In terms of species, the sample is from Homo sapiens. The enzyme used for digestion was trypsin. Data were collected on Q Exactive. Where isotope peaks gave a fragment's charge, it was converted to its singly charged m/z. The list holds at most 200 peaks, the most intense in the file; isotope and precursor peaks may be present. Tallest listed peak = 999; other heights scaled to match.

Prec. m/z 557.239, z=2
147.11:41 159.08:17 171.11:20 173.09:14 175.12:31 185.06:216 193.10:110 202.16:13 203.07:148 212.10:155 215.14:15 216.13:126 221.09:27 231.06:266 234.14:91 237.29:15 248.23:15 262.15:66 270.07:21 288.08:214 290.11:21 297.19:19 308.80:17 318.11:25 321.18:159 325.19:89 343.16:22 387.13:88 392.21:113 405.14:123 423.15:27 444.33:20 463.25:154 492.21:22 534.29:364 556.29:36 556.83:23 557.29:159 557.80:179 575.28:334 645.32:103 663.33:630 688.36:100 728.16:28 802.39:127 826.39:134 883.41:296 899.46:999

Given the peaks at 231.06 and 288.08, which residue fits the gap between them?
The two peaks differ by 57.02; this matches glycine (G), residue mass 57.02.

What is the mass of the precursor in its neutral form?
M = (m/z − 1.00728) × 2 = 1112.463 Da.

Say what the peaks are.
147.11 -> y1, 234.14 -> y2, 321.18 -> y3, 392.21 -> y4, 463.25 -> y5, 534.29 -> y6, 663.33 -> y7, 826.39 -> y8, 883.41 -> y9, 231.06 -> b2, 288.08 -> b3, 216.13 -> y2-18, 645.32 -> y7-18, 270.07 -> b3-18, 203.07 -> a2, 159.08 -> int. AS, 193.10 -> int. GY-28, 221.09 -> int. GY, 343.16 -> int. EAAA

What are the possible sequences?
DDGYEAAASSK
Chance of being right: 0.99

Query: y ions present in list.
y1, y2, y3, y4, y5, y6, y7, y8 and y9.

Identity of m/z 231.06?
That peak, m/z 231.06, is b2: the first 2 residues (DD), charge 1+.

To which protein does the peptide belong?
U4/U6.U5 tri-snRNP-associated protein 1 (SART1, O43290), residues 99 to 109.

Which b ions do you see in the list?
b2 and b3.